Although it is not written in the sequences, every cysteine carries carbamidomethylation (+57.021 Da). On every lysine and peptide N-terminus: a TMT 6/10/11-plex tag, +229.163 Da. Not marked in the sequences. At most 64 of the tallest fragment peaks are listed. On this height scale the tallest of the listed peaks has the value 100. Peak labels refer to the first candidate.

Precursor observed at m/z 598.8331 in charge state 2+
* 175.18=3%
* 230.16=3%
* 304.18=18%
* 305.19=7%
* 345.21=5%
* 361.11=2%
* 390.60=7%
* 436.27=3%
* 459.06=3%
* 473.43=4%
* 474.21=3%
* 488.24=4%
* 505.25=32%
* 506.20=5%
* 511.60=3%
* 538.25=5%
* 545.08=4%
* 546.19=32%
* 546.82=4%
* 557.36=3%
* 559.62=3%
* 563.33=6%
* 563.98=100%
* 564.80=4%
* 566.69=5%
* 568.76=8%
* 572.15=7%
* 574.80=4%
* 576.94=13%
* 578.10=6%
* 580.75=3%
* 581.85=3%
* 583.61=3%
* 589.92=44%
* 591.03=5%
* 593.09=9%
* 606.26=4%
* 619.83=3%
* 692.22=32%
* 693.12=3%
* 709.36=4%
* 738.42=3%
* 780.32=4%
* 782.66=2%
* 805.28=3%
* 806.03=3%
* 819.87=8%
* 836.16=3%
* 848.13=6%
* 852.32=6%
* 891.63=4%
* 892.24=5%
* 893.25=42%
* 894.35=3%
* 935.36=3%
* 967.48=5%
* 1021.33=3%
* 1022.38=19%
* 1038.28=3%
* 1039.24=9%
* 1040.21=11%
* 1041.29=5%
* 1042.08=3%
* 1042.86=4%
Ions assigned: y1+ (175.18), y2+ (304.18), y4+ (488.24), y6+ (738.42), y7+ (852.32), b1+ (345.21), b2+ (459.06), b4+ (709.36), b5+ (780.32), b6+ (893.25), b7+ (1022.38), b4-NH3+ (692.22), precursor-H2O++ (589.92), b4-NH3+ 13C (693.12), b6+ 13C (894.35)
Suggested sequence: DNHLAIER [fairly confident]
Monoisotopic mass: 1195.6512 Da | Precursor error: +0.4 ppm | Matched intensity: 34% | Backbone bonds with an ion: 6 of 7 | Species: Mus musculus | Precursor neutral mass: 1195.652 Da

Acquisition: Sampled organism(s): Mus musculus. Protease for the digest: trypsin. The fragmentation method was CID. Fragment tolerance: 0.5 m/z.